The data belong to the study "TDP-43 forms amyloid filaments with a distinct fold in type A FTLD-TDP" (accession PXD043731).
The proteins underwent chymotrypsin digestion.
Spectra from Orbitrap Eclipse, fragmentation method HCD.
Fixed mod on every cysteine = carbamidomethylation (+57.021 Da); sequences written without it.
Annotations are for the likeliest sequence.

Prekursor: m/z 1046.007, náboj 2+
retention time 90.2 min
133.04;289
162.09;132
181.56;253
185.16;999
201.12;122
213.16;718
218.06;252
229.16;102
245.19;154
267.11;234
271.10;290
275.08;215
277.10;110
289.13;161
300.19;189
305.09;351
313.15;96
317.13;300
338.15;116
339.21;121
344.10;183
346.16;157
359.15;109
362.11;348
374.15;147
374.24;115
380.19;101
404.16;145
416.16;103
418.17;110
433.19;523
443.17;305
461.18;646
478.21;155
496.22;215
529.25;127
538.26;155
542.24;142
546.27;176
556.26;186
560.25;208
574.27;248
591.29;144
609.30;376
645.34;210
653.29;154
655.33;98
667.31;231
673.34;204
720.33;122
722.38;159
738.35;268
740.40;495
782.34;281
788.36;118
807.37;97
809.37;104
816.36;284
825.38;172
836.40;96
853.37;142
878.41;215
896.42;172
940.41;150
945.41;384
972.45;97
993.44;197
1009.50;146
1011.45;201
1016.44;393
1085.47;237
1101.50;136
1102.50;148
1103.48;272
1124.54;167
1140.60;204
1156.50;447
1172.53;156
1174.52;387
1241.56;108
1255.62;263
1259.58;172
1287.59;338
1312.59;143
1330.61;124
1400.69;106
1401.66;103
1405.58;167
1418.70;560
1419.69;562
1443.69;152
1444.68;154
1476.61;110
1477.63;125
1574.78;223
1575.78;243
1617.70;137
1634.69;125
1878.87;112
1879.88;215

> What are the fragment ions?
245.19 (y2), 740.40 (y7), 1140.60 (y11), 1255.62 (y12), 1418.70 (y13), 1574.78 (y15), 896.42 (y17++), 1878.87 (y18), 213.16 (b2), 300.19 (b3), 574.27 (b6), 673.34 (b7), 836.40 (b8), 809.37 (b15++), 722.38 (y7-H2O), 339.21 (b4-H2O), 556.26 (b6-H2O), 655.33 (b7-H2O), 185.16 (a2), 546.27 (a6), 645.34 (a7), 275.08 (internal-GCG), 305.09 (internal-SGC), 317.13 (internal-CGV), 338.15 (internal-HEA), 362.11 (internal-SGCG), 374.15 (internal-GCGV), 380.19 (internal-EIH), 418.17 (internal-LSGC), 133.04 (immonium C(cam)), 1419.69 (y13 isotope), 1575.78 (y15 isotope), 1879.88 (y18 isotope)

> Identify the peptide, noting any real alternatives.
  VLSGCGVYDGTEIHEASAIL (0.99)

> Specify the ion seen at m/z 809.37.
m/z 809.37 = b15++; the first 15 residues (VLSGCGVYDGTEIHE), charge 2+.

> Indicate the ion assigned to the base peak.
m/z 185.16 = a2; the first 2 residues (VL), charge 1+, minus CO.

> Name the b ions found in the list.
b2, b3, b6, b7, b8 and b15.

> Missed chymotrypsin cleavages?
2 skipped, after L2 and Y8.